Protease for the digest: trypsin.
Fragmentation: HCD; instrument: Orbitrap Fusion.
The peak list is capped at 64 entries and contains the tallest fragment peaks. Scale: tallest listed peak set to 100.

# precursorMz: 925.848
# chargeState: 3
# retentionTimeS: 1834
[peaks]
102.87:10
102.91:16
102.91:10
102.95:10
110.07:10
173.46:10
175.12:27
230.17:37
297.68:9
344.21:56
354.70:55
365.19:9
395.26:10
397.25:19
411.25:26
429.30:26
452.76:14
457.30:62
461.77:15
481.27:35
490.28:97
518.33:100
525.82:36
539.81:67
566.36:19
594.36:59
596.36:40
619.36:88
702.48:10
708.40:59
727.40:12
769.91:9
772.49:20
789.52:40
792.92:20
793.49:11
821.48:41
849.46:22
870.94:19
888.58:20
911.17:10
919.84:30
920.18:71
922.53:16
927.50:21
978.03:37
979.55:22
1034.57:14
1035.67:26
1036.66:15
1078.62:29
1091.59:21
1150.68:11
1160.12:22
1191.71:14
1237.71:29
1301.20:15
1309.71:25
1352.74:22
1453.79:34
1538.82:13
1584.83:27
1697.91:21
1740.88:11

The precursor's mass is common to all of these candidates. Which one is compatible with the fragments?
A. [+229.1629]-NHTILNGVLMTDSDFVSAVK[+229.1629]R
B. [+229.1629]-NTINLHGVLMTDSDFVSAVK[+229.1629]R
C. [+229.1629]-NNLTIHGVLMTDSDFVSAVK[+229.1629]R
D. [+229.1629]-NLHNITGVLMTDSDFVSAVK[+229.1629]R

Answer: D, [+229.1629]-NLHNITGVLMTDSDFVSAVK[+229.1629]R.

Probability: 99%
Identified fragments: y1 = 175.12; y4 = 702.48; y5 = 789.52; y5²⁺ = 395.26; y6 = 888.58; y7²⁺ = 518.33; y8 = 1150.68; y9 = 1237.71; y9²⁺ = 619.36; y10 = 1352.74; y11 = 1453.79; y11²⁺ = 727.40; y12 = 1584.83; y12²⁺ = 792.92; y13 = 1697.91; y13²⁺ = 849.46; y15²⁺ = 927.50; y16²⁺ = 978.03; y17²⁺ = 1034.57; y18²⁺ = 1091.59; y19²⁺ = 1160.12; b1 = 344.21; b2 = 457.30; b3 = 594.36; b3²⁺ = 297.68; b4 = 708.40; b4²⁺ = 354.70; b5 = 821.48; b5²⁺ = 411.25; b6 = 922.53; b6²⁺ = 461.77; b7 = 979.55; b7²⁺ = 490.28; b8 = 1078.62; b8²⁺ = 539.81; b9 = 1191.71; b9²⁺ = 596.36; b12 = 1538.82; b12²⁺ = 769.91; b14 = 1740.88; b14²⁺ = 870.94; b20²⁺ = 1301.20; y5-NH3 = 772.49; b6-H2O²⁺ = 452.76; b7-H2O²⁺ = 481.27; a2 = 429.30; a3 = 566.36; a5 = 793.49; precursor-H2O³⁺ = 919.84; precursor-NH3³⁺ = 920.18; internal LHN = 365.19; imm H = 110.07; intact tag = 230.17